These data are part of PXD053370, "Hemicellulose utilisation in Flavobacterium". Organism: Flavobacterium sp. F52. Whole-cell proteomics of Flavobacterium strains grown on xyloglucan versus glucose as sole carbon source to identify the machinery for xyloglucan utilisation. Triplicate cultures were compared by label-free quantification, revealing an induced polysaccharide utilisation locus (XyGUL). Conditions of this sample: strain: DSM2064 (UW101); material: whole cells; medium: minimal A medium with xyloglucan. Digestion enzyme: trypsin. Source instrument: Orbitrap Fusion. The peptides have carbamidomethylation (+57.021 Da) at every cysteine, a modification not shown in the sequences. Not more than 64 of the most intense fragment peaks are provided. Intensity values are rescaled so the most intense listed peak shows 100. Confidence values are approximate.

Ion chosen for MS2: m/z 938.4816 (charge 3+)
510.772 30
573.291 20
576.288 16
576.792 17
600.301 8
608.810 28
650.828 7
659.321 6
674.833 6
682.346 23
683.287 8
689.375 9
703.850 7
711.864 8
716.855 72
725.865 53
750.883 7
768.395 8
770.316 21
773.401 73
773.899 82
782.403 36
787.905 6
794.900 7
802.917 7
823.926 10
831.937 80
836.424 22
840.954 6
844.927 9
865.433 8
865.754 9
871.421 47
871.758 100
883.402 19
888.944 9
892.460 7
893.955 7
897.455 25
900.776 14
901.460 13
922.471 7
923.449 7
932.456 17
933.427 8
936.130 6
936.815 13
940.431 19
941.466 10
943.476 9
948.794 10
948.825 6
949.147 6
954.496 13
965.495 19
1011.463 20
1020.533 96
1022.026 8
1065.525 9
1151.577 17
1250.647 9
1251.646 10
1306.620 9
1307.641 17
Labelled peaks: y6 = 689.38; y9 +PSF = 1020.53; y9 2+ = 510.77; y10 +M = 1151.58; y10 2+ = 576.29; y11 +V = 1250.65; b8 = 933.43; b10 2+ +LV = 573.29; b11 2+ +A = 608.81; b12 2+ +F = 682.35; b13 2+ +S = 725.87; b14 2+ +I = 782.40; b15 2+ +V = 831.94; b16 2+ +M = 897.46; b11-NH3 2+ = 600.30; b13-H2O 2+ = 716.86; b14-H2O 2+ = 773.40; b14-NH3 2+ = 773.90; b16-NH3 2+ = 888.94; y10 2+ isotope = 576.79; y11 isotope = 1251.65
Best match: FVVDKDDNLVAFSIVMPSFTEALQK
Estimated confidence: good
Could also be: -
PTMs: none
Molecular formula: C129H201N29O39S
Theoretical neutral mass: 2812.4357 Da
Error: -4.5 ppm
Explained intensity: 56%
Observed mass: 2812.423 Da
Residues whose order the peaks leave open: F1-N8, L9-V10, P17-F19, T20-K25
Further peaks fit a co-eluting peptide: ISPEEQEFLDKIASTLQISEDEYK, 3+, precursor 938.13. Ions: y5 = 683.29; y6 = 770.32; y7 = 883.40; y8 = 1011.46